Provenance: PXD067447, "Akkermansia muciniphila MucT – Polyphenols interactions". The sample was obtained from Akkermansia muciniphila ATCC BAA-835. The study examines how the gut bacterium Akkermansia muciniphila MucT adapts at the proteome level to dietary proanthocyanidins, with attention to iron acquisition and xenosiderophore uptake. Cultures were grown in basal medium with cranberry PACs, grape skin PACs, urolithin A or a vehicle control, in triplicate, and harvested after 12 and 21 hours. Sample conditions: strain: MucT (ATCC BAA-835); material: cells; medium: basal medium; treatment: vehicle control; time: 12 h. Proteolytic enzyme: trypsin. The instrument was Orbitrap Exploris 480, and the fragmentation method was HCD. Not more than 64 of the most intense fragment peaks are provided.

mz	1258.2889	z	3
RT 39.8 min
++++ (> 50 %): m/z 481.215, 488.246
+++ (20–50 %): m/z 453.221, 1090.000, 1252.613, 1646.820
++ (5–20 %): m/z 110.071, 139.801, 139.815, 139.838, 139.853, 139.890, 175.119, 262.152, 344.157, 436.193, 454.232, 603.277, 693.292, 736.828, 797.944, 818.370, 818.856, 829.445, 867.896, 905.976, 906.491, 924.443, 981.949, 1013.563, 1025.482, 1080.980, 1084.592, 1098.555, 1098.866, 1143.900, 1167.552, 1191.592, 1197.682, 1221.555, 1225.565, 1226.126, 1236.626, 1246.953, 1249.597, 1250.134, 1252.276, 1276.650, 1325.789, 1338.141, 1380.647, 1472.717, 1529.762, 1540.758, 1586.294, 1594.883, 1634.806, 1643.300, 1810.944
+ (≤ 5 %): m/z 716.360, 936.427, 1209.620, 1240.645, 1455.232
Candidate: NSAAHPDTAAGLDHNYVLDSEPGDKIAAILLDPESR (very high, 99%)
Intensity explained: 75%
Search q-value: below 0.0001
Organism: Akkermansia muciniphila
Peak labels:
* 175.12 = y1
* 262.15 = y2
* 488.25 = y4
* 603.28 = y5
* 716.36 = y6
* 829.45 = y7
* 1013.56 = y9
* 1084.59 = y10
* 1197.68 = y11
* 1325.79 = y12
* 1594.88 = y15
* 797.94 = y15²⁺
* 1810.94 = y17
* 905.98 = y17²⁺
* 1276.65 = y23²⁺
* 1540.76 = y29²⁺
* 1646.82 = y31²⁺
* 344.16 = b4
* 481.22 = b5
* 693.29 = b7
* 936.43 = b10
* 1221.56 = b13
* 736.83 = b15²⁺
* 818.37 = b16²⁺
* 867.90 = b17²⁺
* 924.44 = b18²⁺
* 981.95 = b19²⁺
* 1025.48 = b20²⁺
* 1090.00 = b21²⁺
* 1380.65 = b27²⁺
* 1472.72 = b29²⁺
* 1643.30 = b32²⁺
* 1080.98 = b21-H2O²⁺
* 1634.81 = b32-NH3²⁺
* 453.22 = a5
* 1252.28 = precursor-H2O³⁺
* 1252.61 = precursor-NH3³⁺
* 110.07 = immonium H